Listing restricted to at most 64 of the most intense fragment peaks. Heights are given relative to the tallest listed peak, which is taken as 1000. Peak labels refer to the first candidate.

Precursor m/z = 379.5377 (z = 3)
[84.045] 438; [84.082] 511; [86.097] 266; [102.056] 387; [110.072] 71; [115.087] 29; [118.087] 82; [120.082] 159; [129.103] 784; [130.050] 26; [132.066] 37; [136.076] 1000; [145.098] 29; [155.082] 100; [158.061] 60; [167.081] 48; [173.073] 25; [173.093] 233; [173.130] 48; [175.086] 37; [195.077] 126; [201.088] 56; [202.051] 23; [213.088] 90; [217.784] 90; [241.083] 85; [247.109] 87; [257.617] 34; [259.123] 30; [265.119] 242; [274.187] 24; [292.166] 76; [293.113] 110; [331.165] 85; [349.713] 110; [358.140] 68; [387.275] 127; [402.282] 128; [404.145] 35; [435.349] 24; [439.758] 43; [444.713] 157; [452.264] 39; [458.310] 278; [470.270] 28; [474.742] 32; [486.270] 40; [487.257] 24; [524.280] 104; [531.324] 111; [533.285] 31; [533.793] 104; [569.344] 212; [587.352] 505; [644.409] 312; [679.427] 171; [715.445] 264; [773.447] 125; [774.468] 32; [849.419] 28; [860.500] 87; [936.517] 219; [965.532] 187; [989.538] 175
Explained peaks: 118.087 (y1+), 274.187 (y2+), 402.282 (y3+), 531.324 (y4+), 644.409 (y5+), 773.447 (y6+), 936.517 (y7+), 533.285 (y8++), 201.088 (b2+), 524.280 (y8-H2O++), 173.093 (a2+), 84.045 (imm. E-H2O), 84.082 (imm. K-NH3), 86.097 (imm. L/I), 102.056 (imm. E), 136.076 (imm. Y)
Likeliest peptide: AEYELEKRV
Probability: 99%
Competing matches: -
Molecular formula: C50H81N13O17 | Precursor mass error: +3.5 ppm | Share of listed intensity explained: 43% | Bonds covered: 8 of 8 | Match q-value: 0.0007

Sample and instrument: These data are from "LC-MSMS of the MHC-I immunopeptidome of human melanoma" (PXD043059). Sample organism: Homo sapiens. Conditions of this sample: extract: MHC class I immunoprecipitated peptides. The peptides were measured without protease digestion. Acquisition was done on orbitrap.